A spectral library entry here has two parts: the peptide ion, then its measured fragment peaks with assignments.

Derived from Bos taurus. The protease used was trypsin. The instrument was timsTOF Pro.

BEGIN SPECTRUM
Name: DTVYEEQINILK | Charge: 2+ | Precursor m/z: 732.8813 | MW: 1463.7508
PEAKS
1149.609 = 100 = y(9)
1126.535 = 23
1087.619 = 10
1029.473 = 9
986.545 = 98 = y(8)
984.593 = 7
962.428 = 9
928.539 = 16
870.062 = 7
857.503 = 52 = y(7)
815.453 = 34
798.444 = 8
797.469 = 8
737.292 = 9 = b(6)
728.489 = 7
728.464 = 22 = y(6)
724.878 = 10
723.825 = 11
702.387 = 11
702.371 = 20
662.307 = 7
645.768 = 8
635.272 = 7
632.631 = 10
632.578 = 9
625.816 = 8
624.367 = 7
621.240 = 7
616.341 = 7
608.255 = 10 = b(5)
605.678 = 7
600.404 = 17 = y(5)
596.821 = 8
581.294 = 8
569.668 = 7
566.289 = 7
560.664 = 7
550.203 = 9
538.182 = 26
525.297 = 8
524.211 = 9
508.294 = 10
501.691 = 7
497.791 = 7
493.233 = 7
479.210 = 11 = b(4)
424.143 = 10
409.237 = 9
397.132 = 8
376.709 = 8
356.235 = 8
341.215 = 7 = int INI
341.143 = 8
339.205 = 10
336.149 = 7
325.034 = 7
311.201 = 9
308.123 = 9
298.136 = 14 = b(3)-H2O
296.084 = 14
286.210 = 7
283.113 = 7
260.195 = 14 = y(2)
217.081 = 15 = b(2)
END SPECTRUM
Chance of being right: 0.99

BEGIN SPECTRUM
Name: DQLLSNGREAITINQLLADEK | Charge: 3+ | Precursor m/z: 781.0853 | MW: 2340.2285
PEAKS
2098.142 = 100 = y(19)
1985.062 = 92 = y(18)
1985.046 = 70
1854.950 = 13 = y(17)-NH3
1299.675 = 6
1280.650 = 28 = b(12)-H2O
1198.633 = 8
1144.615 = 23 = y(10)
1084.536 = 7 = b(10)
994.543 = 13
984.009 = 10
936.487 = 57 = y(17)²⁺
930.508 = 9
930.486 = 62 = y(8)
925.487 = 9
919.960 = 6
912.459 = 8
886.427 = 10
885.457 = 6
875.452 = 6 = b(16)-NH3²⁺
859.380 = 5
841.466 = 9
835.955 = 8 = y(15)²⁺
827.937 = 13
816.440 = 11 = y(7)
799.407 = 10 = y(7)-NH3
784.384 = 7
769.355 = 6
764.406 = 6
758.310 = 7
740.892 = 8
728.359 = 7 = b(7)
724.372 = 6
723.557 = 7
713.087 = 7
688.387 = 38 = y(6)
663.579 = 21
648.831 = 20
648.371 = 9
644.585 = 7
640.829 = 9 = b(12)-H2O²⁺
640.637 = 9
629.354 = 9 = y(11)²⁺
628.338 = 6
627.325 = 7
593.640 = 22
593.300 = 8
591.645 = 33
589.646 = 9
575.301 = 15 = y(5)
557.291 = 13 = b(5)
555.170 = 7
542.770 = 22 = b(10)²⁺
525.243 = 6
501.654 = 7
462.216 = 10 = y(4)
448.712 = 6
443.711 = 9
357.176 = 41 = b(3)
313.149 = 6
277.157 = 7
258.146 = 6 = y(2)-H2O
244.093 = 34 = b(2)
242.148 = 6 = int QL
END SPECTRUM
Chance of being right: 0.99

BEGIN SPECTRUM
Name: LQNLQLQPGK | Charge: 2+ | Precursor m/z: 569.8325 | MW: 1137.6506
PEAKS
1026.459 = 4
1025.573 = 6 = y(9)
1008.546 = 9 = y(9)-NH3
922.343 = 4
913.361 = 7
911.429 = 11
897.548 = 7
897.507 = 100 = y(8)
896.439 = 5
859.333 = 10
839.466 = 5
836.472 = 12
797.351 = 11
792.375 = 6
784.478 = 5
752.418 = 5
735.422 = 8
715.307 = 4
708.369 = 4
670.385 = 9 = y(6)
665.396 = 11
663.414 = 6
653.351 = 8 = y(6)-NH3
620.812 = 4
607.383 = 5
597.333 = 15 = b(5)
574.261 = 5
552.309 = 11
546.270 = 6
542.327 = 6 = y(5)
504.290 = 10
498.740 = 5
484.510 = 6
484.285 = 5
478.765 = 8
478.250 = 7
469.276 = 9 = b(4)
457.231 = 5
456.707 = 5
454.753 = 9
452.716 = 5
451.734 = 5
451.270 = 6 = b(4)-H2O
441.725 = 9
429.244 = 5 = y(4)
412.217 = 14 = y(4)-NH3
397.726 = 5
392.233 = 7 = y(7)²⁺
389.197 = 6
384.182 = 5
374.101 = 6
356.199 = 13
356.188 = 5 = b(3)
355.749 = 5
352.195 = 4
339.165 = 4 = b(3)-NH3
322.150 = 9
320.788 = 8
319.744 = 8
301.188 = 25 = y(3)
301.182 = 45
278.798 = 8
246.182 = 5
230.076 = 5
END SPECTRUM
Chance of being right: 0.99

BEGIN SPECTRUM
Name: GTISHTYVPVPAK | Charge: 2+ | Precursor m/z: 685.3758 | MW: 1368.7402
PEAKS
1369.746 = 100 = parent
1099.595 = 6
1057.758 = 8
1055.553 = 33 = b(10)
1029.559 = 9
1011.555 = 39 = y(9)
957.468 = 6
912.459 = 7
875.514 = 17
875.487 = 12
859.421 = 96 = b(8)
842.422 = 10
841.423 = 6 = b(8)-H2O
831.445 = 12
814.413 = 6
796.413 = 8
774.450 = 8
760.360 = 20 = b(7)
742.349 = 23 = b(7)-H2O
724.331 = 13
701.348 = 7
697.361 = 6
696.370 = 7
687.028 = 6
677.369 = 10
663.855 = 11
662.872 = 8
629.266 = 8
610.386 = 7 = y(6)
607.732 = 7
607.331 = 11
606.845 = 11
597.842 = 11
597.297 = 28 = b(6)
579.287 = 11 = b(6)-H2O
576.801 = 13 = b(11)²⁺
563.907 = 6
562.792 = 9
550.302 = 18
549.796 = 8 = y(10)²⁺
541.297 = 6 = y(10)-NH3²⁺
536.256 = 7
534.737 = 8
532.288 = 6
512.322 = 12
511.322 = 6 = y(5)
507.285 = 11
506.797 = 11
498.288 = 6
489.209 = 8 = int SHTY
479.236 = 10
478.927 = 6
469.257 = 9
457.228 = 7
455.239 = 6
432.233 = 7
429.212 = 8
421.214 = 8 = b(8)-H2O²⁺
414.262 = 9
371.684 = 15 = b(7)-H2O²⁺
359.193 = 6 = b(4)
355.800 = 7
326.153 = 8
315.201 = 97 = y(3)
END SPECTRUM
Chance of being right: 0.99